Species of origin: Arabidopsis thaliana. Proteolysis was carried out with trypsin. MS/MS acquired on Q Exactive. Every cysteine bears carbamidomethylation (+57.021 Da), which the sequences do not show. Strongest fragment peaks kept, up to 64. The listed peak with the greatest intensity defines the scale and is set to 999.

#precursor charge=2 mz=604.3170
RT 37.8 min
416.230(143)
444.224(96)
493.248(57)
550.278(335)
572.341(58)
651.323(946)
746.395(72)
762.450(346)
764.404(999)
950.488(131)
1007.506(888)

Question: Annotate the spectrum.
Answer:
y4	493.25
y5 +G	550.28
y6 +T	651.32
y7 +L	764.40
y8 +W	950.49
y9 +G	1007.51
b4	444.22
y7-H2O	746.40
a4	416.23

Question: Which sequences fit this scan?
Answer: SLGWLTGGFNR, probability 99%

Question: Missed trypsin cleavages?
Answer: There are none.

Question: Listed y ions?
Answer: y4, y5, y6, y7, y8 and y9.

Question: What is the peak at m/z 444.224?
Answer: For m/z 444.224, the assignment is b4: the first 4 residues (SLGW), charge 1+.